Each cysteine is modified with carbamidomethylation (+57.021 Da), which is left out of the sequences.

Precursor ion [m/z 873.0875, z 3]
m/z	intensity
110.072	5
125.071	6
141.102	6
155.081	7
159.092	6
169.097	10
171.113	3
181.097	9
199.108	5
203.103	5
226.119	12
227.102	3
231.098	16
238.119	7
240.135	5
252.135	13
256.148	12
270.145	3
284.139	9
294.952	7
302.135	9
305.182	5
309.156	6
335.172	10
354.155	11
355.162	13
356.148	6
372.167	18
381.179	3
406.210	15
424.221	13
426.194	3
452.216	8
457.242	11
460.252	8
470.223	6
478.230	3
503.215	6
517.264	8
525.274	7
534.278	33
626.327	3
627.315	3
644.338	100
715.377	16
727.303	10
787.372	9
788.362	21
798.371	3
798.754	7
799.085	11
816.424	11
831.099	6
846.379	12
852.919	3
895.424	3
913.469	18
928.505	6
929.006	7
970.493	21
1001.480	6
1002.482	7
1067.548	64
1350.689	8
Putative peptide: TEAPAPASSTPQEPWPGPTAPSPTSR (near certain, 99%)
Mods: none
Mass error: -1.9 ppm
Explained intensity: 67%
Taxon: Homo sapiens
Precursor neutral mass: 2616.241 Da
Stretches of unproven order: T1-E2, P4-A5, P6-T10, P11-E13, P21-S22, P23-R26
What each peak is:
  141.102 int. AP-CO
  155.081 int. PG
  159.092 imm W
  169.097 int. AP
  171.113 int. TP-CO
  181.097 int. TP-H2O
  199.108 int. TP
  203.103 a2
  226.119 int. PQ
  227.102 int. EP
  231.098 b2
  240.135 int. APA
  252.135 int. PGP
  270.145 int. PTA
  284.139 int. PW
  302.135 b3
  355.162 int. PQE
  381.179 b4-H2O
  424.221 int. PAPAS
  452.216 b5-H2O
  457.242 y9^2+
  460.252 y4
  470.223 b5
  525.274 y11-H2O^2+
  534.278 y11^2+
  626.327 y6-H2O
  627.315 y12^2+
  644.338 y6
  715.377 y7
  816.424 y8
  852.919 y16^2+
  895.424 b10-H2O
  913.469 y9
  970.493 y10
  1067.548 y11
  1350.689 y13

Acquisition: The sample was sourced from Homo sapiens. Proteins were subjected to digestion with trypsin. These are HCD spectra.